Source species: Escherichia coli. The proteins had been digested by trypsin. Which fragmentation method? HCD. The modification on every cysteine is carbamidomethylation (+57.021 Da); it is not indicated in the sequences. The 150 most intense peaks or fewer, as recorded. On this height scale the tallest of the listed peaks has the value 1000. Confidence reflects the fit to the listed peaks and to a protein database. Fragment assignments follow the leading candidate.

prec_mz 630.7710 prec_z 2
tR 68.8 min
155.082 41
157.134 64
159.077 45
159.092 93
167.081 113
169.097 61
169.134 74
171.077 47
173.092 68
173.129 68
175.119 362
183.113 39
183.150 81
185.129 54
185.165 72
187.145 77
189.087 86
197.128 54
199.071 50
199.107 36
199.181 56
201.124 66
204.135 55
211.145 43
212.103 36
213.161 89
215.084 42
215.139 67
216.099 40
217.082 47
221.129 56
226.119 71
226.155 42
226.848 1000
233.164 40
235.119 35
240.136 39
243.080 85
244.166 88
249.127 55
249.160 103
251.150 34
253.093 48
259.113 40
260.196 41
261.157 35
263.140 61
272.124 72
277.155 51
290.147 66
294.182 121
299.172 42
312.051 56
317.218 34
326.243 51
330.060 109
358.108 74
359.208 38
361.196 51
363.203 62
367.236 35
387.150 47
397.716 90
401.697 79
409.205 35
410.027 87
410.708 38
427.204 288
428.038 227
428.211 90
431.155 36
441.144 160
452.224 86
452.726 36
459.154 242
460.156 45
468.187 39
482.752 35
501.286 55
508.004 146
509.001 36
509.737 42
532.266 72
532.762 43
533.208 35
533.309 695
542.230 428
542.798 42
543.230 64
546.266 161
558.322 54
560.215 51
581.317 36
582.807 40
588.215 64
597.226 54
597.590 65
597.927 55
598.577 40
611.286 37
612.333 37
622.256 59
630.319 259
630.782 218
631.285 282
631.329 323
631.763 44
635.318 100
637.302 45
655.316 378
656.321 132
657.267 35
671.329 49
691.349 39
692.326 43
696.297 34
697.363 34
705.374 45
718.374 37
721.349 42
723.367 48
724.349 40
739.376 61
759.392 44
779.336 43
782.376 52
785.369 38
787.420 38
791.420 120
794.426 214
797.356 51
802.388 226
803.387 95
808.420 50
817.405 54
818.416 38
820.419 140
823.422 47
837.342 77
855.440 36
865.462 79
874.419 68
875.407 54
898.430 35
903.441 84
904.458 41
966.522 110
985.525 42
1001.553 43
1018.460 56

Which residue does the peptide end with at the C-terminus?
R (arginine).

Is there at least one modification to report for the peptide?
Yes. Modification(s): cyclisation to pyroglutamate on the N-terminus.

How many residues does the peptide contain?
Number of residues: 10.

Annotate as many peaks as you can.
y1: 175.119
a2: 215.084
b2: 243.080
y2: 290.147
b3: 358.108
y6++: 401.697
y3: 427.204
y3 iso1: 428.211
b4-H2O: 441.144
y7++: 452.224
y7++ iso1: 452.726
b4: 459.154
b4 iso1: 460.156
y8++: 509.737
y4: 542.230
y4 iso1: 543.230
b5-H2O: 588.215
prec-NH3++: 622.256
y5-H2O: 637.302
y5: 655.316
y5 iso1: 656.321
y6-NH3: 785.369
y6: 802.388
y6 iso1: 803.387
y7: 903.441
y8: 1018.460

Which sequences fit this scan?
[Gln->pyro-Glu]-QMDTFIDHDR (confidence 0.99)

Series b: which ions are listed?
b2, b3 and b4.